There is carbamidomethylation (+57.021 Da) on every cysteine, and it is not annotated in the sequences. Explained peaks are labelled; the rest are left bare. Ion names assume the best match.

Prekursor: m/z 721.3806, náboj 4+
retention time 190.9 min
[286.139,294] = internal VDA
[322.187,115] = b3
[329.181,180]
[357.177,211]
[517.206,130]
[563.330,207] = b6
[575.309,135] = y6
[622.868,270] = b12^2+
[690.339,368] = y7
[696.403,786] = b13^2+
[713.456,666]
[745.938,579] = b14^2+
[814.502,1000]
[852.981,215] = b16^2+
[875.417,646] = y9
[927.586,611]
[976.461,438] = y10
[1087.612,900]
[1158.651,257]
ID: ALHAAVKPIETLFVVDAMTGQDAANTAK (prob. 90%)
PTMs: none
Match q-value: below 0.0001
Protein's organism: Pseudomonas putida
Order taken from the database: A1-H3, A4-V6, K7-L12, V15-D16, A17-M18, G20-Q21, A23-K28

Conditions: Organism: Pseudomonas putida KT2440. Sample details: strain: PaW85 (KT2440 isogenic); material: whole cells; genotype: rluA deletion; medium: M9 glucose + casamino acids; time: mid-log phase. Protease for the digest: trypsin. These spectra were measured on LTQ Orbitrap XL.